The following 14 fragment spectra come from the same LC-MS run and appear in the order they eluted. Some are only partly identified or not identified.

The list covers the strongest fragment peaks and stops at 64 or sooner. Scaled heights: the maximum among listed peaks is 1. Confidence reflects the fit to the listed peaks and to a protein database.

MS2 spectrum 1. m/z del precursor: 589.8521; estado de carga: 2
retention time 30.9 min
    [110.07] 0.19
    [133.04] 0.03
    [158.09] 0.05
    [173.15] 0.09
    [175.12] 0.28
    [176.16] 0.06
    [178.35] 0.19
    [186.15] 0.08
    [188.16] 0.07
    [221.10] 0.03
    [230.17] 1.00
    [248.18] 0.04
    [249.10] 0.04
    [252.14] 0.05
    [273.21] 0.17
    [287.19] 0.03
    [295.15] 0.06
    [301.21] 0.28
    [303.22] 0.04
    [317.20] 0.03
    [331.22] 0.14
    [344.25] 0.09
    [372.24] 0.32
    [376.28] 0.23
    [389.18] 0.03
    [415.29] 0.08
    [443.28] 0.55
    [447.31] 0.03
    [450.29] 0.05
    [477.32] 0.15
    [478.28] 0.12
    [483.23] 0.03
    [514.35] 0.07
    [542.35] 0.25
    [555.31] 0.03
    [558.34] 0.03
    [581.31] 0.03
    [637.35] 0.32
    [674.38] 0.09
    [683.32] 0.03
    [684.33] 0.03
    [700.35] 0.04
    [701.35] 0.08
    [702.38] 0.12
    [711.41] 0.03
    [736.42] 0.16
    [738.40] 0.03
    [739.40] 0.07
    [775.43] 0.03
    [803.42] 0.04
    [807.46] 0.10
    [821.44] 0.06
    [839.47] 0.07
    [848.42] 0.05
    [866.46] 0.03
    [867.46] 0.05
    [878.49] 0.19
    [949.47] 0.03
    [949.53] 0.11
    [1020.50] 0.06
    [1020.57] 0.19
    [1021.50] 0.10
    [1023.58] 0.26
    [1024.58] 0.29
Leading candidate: (+229.16)-AAAVC(+57.02)TK(+229.16) [0.99]
Formula: C45[13C]8H93N11[15N]2O14S
Error: +0.1 ppm
Cleavages seen: 6 of 6
Peaks accounted for: 230.17: whole tag, 443.28: b3, 637.35: y3, 372.24: b2, 301.21: b1, 542.35: b4, 376.28: y1, 878.49: y6, 273.21: a1, 736.42: y4, 477.32: y2, 702.38: b5, 807.46: y5, 344.25: a2, 674.38: a5, 415.29: a3, 514.35: a4, 803.42: b6, 775.43: a6, 133.04: immonium C(cam)

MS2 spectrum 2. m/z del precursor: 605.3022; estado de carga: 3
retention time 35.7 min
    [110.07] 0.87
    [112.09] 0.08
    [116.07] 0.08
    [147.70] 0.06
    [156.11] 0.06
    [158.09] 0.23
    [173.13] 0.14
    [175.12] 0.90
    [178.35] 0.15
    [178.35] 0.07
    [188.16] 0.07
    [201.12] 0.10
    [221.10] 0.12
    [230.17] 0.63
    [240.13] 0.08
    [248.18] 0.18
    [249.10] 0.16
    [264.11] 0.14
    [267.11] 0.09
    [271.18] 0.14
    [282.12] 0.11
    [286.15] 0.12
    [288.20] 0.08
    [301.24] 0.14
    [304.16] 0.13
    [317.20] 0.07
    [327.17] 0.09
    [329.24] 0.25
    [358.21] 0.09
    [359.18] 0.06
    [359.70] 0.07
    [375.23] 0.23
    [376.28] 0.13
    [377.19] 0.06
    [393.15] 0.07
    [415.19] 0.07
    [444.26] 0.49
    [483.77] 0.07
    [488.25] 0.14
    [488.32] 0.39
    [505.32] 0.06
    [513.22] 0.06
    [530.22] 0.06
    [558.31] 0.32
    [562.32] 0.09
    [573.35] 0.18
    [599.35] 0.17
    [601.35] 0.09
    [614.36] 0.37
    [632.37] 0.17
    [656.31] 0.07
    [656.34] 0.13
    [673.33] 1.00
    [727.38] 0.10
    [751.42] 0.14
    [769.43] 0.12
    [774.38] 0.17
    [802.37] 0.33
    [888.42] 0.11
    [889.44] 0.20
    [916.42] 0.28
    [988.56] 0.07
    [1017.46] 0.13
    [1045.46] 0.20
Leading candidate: (+229.16)-VDNDENEH(+15.99)QLSLR [0.60]
Peaks accounted for: 673.33: b4, 175.12: y1, 110.07: immonium H, 230.17: whole tag, 444.26: b2, 488.32: y4, 802.37: b5, 558.31: b3, 916.42: b6, 329.24: b1, 375.23: y3, 158.09: y1-NH3, 1045.46: b7, 599.35: y5-NH3, 774.38: a5, 751.42: y6-H2O, 271.18: y2-NH3, 301.24: a1, 173.13: LS-CO internal, 1017.46: a7, 769.43: y6, 282.12: H(+15.99)Q internal, 888.42: a6, 201.12: LS internal, 358.21: y3-NH3, 288.20: y2, 112.09: immonium R-NH3, 656.31: b4-NH3

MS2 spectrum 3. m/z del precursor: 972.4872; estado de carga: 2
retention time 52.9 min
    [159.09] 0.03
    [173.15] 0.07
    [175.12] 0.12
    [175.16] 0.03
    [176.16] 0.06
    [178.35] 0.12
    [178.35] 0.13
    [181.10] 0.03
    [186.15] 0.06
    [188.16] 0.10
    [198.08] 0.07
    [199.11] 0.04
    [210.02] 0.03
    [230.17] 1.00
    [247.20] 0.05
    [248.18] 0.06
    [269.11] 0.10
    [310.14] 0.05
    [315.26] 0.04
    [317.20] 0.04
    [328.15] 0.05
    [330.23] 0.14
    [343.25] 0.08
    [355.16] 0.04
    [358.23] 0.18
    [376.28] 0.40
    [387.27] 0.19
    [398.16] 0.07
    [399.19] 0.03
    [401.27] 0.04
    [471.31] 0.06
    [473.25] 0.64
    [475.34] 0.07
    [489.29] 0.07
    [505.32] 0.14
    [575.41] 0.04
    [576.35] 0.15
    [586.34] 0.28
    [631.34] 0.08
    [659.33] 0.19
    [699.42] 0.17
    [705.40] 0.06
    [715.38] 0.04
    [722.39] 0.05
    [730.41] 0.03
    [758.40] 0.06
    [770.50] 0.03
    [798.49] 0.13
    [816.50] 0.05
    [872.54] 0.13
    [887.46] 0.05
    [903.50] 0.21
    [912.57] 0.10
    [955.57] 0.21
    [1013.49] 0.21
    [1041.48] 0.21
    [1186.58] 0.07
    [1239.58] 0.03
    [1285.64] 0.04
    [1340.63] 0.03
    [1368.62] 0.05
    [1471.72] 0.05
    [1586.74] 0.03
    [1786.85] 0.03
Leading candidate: (+229.16)-QDWVD(-18.01)GEPTEAEK(+229.16) [0.80]; (+229.16)-QDWVDGE(-18.01)PTEAEK(+229.16) [0.05]
Peaks accounted for under the best match: 230.17: whole tag, 473.25: b2, 376.28: y1, 1041.48: b7, 903.50: y6, 1013.49: a7, 659.33: b3, 358.23: b1, 576.35: y3, 330.23: a1, 505.32: y2, 631.34: a3, 1186.58: y9, 758.40: b4, 705.40: y4, 1368.62: b10, 310.14: EPT-H2O internal, 1471.72: y11, 328.15: EPT internal, 1285.64: y10, 1340.63: a10, 730.41: a4, 399.19: PTEA internal, 1586.74: y12, 1239.58: b9, 159.09: immonium W

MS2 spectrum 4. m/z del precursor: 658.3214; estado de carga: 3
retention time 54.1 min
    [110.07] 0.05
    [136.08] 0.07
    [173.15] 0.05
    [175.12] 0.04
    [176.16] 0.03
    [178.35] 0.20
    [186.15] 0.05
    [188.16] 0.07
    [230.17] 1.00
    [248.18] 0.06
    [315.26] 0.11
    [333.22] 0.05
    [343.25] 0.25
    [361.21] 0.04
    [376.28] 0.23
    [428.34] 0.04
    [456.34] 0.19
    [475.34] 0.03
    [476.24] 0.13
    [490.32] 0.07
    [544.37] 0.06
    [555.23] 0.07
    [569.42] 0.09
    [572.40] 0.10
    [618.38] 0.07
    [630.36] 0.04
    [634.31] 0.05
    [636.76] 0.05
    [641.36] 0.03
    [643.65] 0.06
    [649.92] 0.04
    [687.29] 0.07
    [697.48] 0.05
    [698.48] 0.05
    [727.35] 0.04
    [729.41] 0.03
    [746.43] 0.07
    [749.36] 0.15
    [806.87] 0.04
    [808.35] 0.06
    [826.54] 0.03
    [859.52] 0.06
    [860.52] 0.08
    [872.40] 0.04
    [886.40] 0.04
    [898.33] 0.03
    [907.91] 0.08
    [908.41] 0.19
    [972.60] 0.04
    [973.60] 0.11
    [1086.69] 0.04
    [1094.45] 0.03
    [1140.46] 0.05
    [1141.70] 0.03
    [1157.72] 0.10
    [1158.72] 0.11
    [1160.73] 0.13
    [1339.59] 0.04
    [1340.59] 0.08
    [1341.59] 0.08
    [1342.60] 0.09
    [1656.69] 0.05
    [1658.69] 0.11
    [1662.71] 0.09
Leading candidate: no reliable match

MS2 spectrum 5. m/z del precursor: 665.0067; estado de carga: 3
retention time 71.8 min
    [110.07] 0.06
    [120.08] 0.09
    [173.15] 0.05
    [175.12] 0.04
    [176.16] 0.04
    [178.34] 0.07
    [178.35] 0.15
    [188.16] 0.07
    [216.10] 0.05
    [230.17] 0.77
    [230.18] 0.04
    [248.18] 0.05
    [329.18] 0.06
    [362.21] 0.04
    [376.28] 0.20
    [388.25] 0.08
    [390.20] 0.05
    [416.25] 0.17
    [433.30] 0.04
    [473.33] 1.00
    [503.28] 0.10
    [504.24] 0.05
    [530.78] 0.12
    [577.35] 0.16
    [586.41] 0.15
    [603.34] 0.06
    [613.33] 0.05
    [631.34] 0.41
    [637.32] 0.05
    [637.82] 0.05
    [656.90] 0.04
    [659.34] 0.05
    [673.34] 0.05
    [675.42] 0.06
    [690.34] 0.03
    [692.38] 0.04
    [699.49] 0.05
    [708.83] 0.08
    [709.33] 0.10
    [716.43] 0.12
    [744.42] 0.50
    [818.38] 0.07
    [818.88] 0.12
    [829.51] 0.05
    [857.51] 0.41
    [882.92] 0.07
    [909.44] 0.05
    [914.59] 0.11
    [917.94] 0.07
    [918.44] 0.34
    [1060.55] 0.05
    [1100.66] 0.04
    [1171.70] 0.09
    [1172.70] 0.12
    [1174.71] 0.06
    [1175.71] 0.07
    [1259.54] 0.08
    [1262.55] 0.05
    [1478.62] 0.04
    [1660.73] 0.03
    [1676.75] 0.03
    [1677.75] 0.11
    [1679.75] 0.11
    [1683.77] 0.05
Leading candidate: (+229.16)-C(+57.02)NVSFLLSEDGSGK(+229.16) + a sodium ion in place of a proton (+21.982 Da) (site open) [0.40]
Peaks accounted for: 230.17: whole tag, 376.28: y1, 577.35: y4, 120.08: immonium F, 504.24: b2, 390.20: b1, 659.34: prec-NH3+++, 433.30: y2, 692.38: y5, 362.21: a1, 690.34: b4

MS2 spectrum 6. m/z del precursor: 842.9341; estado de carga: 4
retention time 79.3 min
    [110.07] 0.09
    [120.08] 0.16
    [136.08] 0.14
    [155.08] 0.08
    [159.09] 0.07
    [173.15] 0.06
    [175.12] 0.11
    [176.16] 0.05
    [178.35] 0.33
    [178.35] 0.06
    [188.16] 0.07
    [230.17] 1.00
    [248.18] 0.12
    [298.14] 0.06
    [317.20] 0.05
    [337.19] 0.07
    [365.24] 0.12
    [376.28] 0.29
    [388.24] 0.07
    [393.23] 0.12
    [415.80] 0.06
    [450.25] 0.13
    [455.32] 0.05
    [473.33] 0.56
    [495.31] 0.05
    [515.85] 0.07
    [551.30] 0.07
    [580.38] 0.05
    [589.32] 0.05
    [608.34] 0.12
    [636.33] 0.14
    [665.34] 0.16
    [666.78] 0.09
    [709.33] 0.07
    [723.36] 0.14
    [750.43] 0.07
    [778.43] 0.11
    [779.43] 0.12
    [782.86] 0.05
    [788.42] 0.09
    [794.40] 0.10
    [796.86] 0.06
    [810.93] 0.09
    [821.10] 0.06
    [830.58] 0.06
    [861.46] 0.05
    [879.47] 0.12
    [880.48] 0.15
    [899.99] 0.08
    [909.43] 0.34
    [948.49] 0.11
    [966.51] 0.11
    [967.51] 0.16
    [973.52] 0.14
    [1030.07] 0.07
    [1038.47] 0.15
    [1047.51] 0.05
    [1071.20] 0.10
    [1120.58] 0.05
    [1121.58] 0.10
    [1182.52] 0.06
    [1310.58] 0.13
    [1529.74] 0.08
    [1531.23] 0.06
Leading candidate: (+229.16)-YGWSADESGQIFIC(+57.02)SQEESIK(+229.16)PK(+229.16) with a sodium ion in place of a proton (+21.982 Da); the site is not settled [0.90]
Peaks accounted for: 230.17: whole tag, 473.33: y2, 909.43: b6, 376.28: y1, 120.08: immonium F, 1038.47: b7, 723.36: b4, 636.33: b3, 136.08: immonium Y, 973.52: y12++, 1310.58: b10, 450.25: b2, 393.23: b1, 608.34: a3, 365.24: a1, 794.40: b5, 899.99: y11++, 515.85: y5++, 159.09: immonium W, 1030.07: y13++, 830.58: y3, 415.80: y3++, 1182.52: b9, 455.32: y2-H2O, 580.38: y6++

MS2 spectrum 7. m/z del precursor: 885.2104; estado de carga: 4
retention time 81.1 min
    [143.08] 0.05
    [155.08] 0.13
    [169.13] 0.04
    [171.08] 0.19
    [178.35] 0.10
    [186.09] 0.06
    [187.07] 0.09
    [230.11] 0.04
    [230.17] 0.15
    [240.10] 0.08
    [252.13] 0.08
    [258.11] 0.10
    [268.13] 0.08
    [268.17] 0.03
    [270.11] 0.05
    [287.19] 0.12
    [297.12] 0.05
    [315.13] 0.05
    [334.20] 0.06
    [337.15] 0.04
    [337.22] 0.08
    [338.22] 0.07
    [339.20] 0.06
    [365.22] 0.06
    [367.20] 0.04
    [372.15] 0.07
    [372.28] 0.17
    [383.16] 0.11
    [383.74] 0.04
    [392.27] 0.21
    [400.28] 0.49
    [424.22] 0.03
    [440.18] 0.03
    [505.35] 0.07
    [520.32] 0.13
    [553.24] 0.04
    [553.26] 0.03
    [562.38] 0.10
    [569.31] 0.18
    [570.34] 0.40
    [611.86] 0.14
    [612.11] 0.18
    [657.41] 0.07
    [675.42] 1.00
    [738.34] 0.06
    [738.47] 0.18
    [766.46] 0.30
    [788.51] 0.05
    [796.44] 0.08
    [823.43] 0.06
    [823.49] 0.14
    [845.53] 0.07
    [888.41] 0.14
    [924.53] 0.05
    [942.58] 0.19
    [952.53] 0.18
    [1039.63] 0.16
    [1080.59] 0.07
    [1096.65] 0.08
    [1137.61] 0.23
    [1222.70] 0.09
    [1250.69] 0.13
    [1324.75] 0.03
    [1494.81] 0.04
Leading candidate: unidentified

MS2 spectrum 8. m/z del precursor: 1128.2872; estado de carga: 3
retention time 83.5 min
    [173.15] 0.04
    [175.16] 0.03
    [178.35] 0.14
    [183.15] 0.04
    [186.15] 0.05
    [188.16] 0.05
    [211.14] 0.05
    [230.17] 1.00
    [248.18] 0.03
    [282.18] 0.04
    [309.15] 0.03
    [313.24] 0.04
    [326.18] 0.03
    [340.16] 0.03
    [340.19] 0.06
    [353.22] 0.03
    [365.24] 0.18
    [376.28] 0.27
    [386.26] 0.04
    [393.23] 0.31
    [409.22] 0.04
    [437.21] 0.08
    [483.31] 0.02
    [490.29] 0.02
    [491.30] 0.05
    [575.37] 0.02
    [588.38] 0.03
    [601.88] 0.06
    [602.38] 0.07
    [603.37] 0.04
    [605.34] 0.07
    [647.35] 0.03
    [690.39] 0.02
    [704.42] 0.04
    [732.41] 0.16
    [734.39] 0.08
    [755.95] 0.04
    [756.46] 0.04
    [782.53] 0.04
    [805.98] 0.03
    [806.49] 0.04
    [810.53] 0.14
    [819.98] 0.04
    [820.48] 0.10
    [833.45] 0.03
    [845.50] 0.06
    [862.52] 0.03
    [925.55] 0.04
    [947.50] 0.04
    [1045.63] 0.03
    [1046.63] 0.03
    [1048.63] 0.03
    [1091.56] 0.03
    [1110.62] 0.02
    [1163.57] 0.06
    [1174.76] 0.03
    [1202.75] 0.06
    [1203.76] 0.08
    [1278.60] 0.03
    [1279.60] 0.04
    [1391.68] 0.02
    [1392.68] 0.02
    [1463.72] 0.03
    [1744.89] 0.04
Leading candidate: (+229.16)-YPLEIK(+229.16)PPNQPLAAIDSENVENDK(+229.16) selected as M+1 [0.85]
Formula: C143[13C]12H248N33[15N]3O47
Cleavages seen: 17 of 23
Peaks accounted for: 230.17: whole tag, 393.23: b1, 376.28: y1, 365.24: a1, 732.41: b4, 810.53: PLEIK(+229.16) internal, 820.48: b10++ 13C, 734.39: y4, 437.21: PPNQ internal, 1203.76: b6 13C, 602.38: b6++ 13C, 605.34: y3, 1163.57: y8, 845.50: b5, 1202.75: b6, 601.88: b6++, 340.19: PLE internal, 491.30: y2, 947.50: y6, 819.98: b10++, 704.42: a4, 282.18: PLA internal, 603.37: b3, 756.46: b9++ 13C, 1279.60: y9 13C, 755.95: b9++, 1278.60: y9, 1174.76: a6, 833.45: y5, 353.22: PLAA internal, 309.15: PPN internal, 647.35: PPNQPL internal, 340.16: PNQ internal, 1392.68: y10 13C, 490.29: b2, 575.37: a3, 1391.68: y10

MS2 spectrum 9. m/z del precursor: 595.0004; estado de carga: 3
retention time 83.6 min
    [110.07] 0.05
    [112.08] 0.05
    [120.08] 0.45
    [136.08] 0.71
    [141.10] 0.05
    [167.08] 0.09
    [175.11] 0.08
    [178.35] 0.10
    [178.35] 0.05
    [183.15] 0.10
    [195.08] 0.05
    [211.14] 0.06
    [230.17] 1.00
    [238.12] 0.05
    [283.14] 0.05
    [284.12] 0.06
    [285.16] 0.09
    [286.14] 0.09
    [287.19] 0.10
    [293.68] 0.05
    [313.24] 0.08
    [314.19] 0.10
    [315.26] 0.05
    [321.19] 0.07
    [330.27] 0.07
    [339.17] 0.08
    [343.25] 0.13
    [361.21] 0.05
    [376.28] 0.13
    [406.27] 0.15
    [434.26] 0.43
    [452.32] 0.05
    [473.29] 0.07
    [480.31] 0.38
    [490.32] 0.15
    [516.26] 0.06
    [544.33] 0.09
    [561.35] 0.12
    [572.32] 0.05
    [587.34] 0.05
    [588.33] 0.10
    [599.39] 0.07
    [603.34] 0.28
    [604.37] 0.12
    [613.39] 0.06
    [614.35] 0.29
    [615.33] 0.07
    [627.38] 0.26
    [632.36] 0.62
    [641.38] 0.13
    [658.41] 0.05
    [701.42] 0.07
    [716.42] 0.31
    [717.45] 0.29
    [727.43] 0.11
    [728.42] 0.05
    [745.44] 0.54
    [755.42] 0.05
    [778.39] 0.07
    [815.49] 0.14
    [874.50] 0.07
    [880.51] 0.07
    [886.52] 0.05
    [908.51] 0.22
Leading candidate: no peptide assigned

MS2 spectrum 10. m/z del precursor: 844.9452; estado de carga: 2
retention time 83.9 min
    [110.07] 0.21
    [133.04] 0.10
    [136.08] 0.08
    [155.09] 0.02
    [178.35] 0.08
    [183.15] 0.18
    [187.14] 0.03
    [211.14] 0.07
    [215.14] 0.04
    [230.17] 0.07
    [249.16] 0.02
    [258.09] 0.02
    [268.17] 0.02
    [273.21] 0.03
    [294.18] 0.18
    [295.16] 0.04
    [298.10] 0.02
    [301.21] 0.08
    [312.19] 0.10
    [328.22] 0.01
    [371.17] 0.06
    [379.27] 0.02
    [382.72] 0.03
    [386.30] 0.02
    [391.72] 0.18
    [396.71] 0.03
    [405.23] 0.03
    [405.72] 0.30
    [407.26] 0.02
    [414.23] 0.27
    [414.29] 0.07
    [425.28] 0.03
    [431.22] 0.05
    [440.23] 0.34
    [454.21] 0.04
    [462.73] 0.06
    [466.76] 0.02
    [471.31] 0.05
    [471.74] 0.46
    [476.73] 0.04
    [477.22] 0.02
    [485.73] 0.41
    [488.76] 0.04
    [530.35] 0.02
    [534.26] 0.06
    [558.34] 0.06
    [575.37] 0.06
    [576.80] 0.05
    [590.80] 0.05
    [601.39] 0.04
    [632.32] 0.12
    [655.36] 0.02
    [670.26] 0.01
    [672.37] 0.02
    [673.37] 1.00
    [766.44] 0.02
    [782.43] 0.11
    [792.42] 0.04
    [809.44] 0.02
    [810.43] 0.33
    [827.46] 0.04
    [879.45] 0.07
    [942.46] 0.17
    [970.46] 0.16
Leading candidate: (+229.16)-ALGSDHC(+57.02)PITLYL [0.99]
Formula: C73[13C]4H122N17[15N]O22S
Error: -2.8 ppm
Cleavages seen: 10 of 12
Peaks accounted for: 673.37: b5, 485.73: b7++, 810.43: b6, 405.72: b6++, 110.07: immonium H, 294.18: PIT-H2O internal, 183.15: PI-CO internal, 942.46: a7, 970.46: b7, 632.32: b10-H2O++, 782.43: a6, 312.19: PIT internal, 133.04: immonium C(cam), 301.21: b1, 136.08: immonium Y, 414.29: b2, 230.17: whole tag, 211.14: PI internal, 558.34: b4, 534.26: b8++, 371.17: C(+57.02)PI internal, 590.80: b9++, 471.31: b3, 476.73: b7-H2O++, 215.14: IT internal, 792.42: b6-H2O, 295.16: y2, 273.21: a1, 187.14: IT-CO internal, 396.71: b6-H2O++, 425.28: PITL internal, 655.36: b5-H2O, 298.10: HC(+57.02) internal, 386.30: a2, 530.35: a4, 258.09: C(+57.02)P internal, 328.22: ITL internal

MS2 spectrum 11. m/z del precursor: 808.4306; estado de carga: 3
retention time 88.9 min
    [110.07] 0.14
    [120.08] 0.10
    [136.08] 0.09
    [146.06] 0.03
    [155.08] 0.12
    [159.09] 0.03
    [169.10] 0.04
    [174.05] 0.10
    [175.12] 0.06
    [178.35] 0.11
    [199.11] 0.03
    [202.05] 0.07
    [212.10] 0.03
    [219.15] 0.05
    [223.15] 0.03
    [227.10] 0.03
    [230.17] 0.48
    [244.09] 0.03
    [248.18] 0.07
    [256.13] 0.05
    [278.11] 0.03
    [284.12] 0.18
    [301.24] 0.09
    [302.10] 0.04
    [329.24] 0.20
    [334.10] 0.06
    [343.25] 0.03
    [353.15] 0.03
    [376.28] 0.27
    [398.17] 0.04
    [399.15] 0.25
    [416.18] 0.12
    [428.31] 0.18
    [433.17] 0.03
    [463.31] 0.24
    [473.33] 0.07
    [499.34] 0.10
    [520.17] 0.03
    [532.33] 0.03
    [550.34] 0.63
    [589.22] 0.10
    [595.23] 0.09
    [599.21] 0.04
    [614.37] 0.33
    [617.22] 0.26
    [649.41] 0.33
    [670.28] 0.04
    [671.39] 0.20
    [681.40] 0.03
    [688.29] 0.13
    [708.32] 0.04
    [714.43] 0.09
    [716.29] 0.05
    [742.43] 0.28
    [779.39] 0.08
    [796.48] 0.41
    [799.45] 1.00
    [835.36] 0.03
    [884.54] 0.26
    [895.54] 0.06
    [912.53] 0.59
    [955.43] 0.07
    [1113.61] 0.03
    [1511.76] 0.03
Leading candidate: (+229.16)-VVADGAGLPGEDW(+31.99)VFVSSK(+229.16) [0.90]
Formula: C104[13C]8H173N23[15N]2O34
Error: -3.6 ppm
Cleavages seen: 15 of 18
Peaks accounted for: 799.45: b7, 550.34: y3, 912.53: b8, 230.17: whole tag, 796.48: y5, 614.37: b4, 649.41: y4, 742.43: b6, 376.28: y1, 884.54: a8, 617.22: PGEDW(+31.99) internal, 399.15: PGED internal, 463.31: y2, 671.39: b5, 329.24: b1, 284.12: PGE internal, 428.31: b2, 155.08: PG internal, 499.34: b3, 120.08: immonium F, 714.43: a6, 301.24: a1, 334.10: DW(+31.99) internal, 895.54: y6, 716.29: PGEDW(+31.99)V internal, 302.10: GED internal, 532.33: y3-H2O, 1113.61: y7, 433.17: DW(+31.99)V internal, 1511.76: y11, 223.15: y2-H2O++, 520.17: GEDW(+31.99) internal, 159.09: immonium W, 244.09: ADG internal

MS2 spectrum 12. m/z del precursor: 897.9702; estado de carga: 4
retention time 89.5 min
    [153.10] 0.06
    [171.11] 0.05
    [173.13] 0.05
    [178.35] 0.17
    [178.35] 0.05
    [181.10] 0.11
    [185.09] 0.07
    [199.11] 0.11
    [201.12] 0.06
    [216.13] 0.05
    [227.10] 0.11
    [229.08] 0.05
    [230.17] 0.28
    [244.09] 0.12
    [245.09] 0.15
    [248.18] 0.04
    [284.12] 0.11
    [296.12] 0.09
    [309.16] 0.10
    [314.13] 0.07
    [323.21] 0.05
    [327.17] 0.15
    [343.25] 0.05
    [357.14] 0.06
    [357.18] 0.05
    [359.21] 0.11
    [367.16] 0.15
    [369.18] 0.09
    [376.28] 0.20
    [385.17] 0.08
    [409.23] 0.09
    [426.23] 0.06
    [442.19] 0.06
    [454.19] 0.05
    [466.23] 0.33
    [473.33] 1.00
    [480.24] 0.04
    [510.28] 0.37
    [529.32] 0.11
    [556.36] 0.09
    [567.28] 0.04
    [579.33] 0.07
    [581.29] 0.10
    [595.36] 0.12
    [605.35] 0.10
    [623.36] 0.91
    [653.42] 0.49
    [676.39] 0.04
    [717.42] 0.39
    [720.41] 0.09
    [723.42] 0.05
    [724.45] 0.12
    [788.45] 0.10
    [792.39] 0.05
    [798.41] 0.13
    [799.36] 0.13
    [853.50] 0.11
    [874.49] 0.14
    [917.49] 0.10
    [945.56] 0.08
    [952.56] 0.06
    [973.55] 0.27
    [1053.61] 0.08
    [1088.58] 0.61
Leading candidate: unassigned

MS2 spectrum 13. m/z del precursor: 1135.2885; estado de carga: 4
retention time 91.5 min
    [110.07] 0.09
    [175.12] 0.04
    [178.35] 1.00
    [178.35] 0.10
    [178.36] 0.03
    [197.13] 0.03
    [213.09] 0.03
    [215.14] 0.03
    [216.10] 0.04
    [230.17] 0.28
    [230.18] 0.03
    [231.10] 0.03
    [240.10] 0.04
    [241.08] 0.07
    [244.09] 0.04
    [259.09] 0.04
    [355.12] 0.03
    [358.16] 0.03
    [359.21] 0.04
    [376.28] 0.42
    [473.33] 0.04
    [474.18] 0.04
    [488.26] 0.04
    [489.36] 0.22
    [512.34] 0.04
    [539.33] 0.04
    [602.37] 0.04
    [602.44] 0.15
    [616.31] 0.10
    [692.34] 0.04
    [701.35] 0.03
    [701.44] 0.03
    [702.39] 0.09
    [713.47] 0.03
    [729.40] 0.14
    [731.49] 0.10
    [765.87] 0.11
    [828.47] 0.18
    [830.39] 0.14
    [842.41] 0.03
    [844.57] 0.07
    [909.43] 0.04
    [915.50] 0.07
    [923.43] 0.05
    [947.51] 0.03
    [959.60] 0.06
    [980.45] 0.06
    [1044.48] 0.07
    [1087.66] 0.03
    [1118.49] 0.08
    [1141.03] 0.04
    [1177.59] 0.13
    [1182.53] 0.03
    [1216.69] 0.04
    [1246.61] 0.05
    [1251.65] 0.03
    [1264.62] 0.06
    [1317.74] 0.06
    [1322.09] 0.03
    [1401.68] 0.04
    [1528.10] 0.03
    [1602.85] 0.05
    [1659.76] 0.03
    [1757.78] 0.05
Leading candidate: (+229.16)-EEQLVSFDSHEEWNQM(+15.99)QSQEEEAAITEQDLELIK(+229.16) selected as M+1 [0.60]; (+229.16)-EEQLVSFDSHEEWNQMQSQEDEVAITEQDLELIK(+229.16) selected as M+3 [0.15]; (+229.16)-EEQLVSFDSHEEWNQMQSQ(+0.98)EDEVAITEQDLELIK(+229.16) selected as M+2 [0.05]; (+229.16)-EEQLVSFDSHEEWNQMQ(+0.98)SQEDEVAITEQDLELIK(+229.16) selected as M+2 [0.05]
Peaks accounted for under the best match: 376.28: y1, 230.17: whole tag, 489.36: y2, 828.47: b5, 602.44: y3, 830.39: b12++, 729.40: b4, 1177.59: b8, 765.87: b11++, 616.31: b3, 731.49: y4, 110.07: immonium H, 241.08: EE-H2O internal, 1044.48: b15++, 915.50: b6, 844.57: y5, 980.45: b14++, 1264.62: b9, 959.60: y6, 1317.74: y9, 1246.61: b9-H2O, 923.43: b13++, 488.26: b2, 216.10: QS internal, 259.09: EE internal, 244.09: QD internal, 1216.69: y8, 692.34: b10-H2O++, 1401.68: b10, 474.18: SQEE internal, 359.21: b1, 213.09: TE-H2O internal, 1087.66: y7, 231.10: TE internal, 215.14: IT internal, 701.35: b10++, 1659.76: b12, 197.13: IT-H2O internal, 358.16: DLE internal, 713.47: y4-H2O

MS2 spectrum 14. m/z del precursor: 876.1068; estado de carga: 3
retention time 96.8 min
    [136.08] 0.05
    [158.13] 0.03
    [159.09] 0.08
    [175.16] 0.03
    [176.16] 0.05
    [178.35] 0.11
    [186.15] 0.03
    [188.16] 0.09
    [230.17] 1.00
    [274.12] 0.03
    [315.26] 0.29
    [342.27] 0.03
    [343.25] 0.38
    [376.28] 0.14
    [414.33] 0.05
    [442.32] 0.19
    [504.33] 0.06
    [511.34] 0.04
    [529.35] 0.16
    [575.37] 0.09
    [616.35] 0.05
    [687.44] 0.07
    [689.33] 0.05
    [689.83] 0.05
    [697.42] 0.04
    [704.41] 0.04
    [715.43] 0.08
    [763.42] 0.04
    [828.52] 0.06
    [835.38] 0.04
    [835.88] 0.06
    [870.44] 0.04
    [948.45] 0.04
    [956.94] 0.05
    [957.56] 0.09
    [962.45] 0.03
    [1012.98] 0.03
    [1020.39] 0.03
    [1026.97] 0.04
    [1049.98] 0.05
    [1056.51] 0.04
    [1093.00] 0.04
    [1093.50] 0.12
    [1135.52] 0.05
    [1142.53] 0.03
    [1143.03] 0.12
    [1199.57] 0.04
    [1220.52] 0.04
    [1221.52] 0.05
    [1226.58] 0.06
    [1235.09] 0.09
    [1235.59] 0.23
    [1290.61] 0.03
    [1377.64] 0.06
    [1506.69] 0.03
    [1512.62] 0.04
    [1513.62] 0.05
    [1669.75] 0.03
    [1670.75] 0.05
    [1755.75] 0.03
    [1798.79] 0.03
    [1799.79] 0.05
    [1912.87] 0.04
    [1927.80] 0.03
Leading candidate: (+229.16)-IVSWLEYESSFSNEEAQK(+229.16) and a sodium ion in place of a proton (+21.982 Da), position not fixed by the fragments [0.90]
Peaks accounted for: 230.17: whole tag, 343.25: b1, 315.26: a1, 442.32: b2, 529.35: b3, 376.28: y1, 575.37: y3, 957.56: b6, 715.43: b4, 159.09: immonium W, 687.44: a4, 835.88: y12++ 13C, 828.52: b5, 1377.64: y10, 504.33: y2, 689.83: y10++ 13C, 1799.79: y13 13C, 136.08: immonium Y, 1670.75: y12 13C, 414.33: a2, 689.33: y10++, 704.41: y4, 697.42: b4-H2O, 835.38: y12++, 870.44: prec-NH3+++, 511.34: b3-H2O, 1056.51: y7, 1093.00: y16++, 274.12: SW internal, 1669.75: y12, 1798.79: y13, 1290.61: y9, 1506.69: y11, 1142.53: y17++

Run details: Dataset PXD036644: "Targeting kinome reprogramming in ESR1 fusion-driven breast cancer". Species in the dataset: Homo sapiens and Mus musculus. The study profiles proteome, phosphoproteome and enriched kinome of estrogen receptor-positive breast cancer patient-derived xenograft tumors, including ESR1 fusion-driven models, to find kinase reprogramming that could be targeted. Tumors were compared in multiplexed TMT experiments with deep fractionation and by targeted kinobead assays. Sample conditions: material: patient-derived xenograft tumor; clinical group: ER-positive breast cancer; fraction: 05. The protein sample was treated with trypsin for digestion. The instrument was LTQ Orbitrap, and the fragmentation method was HCD.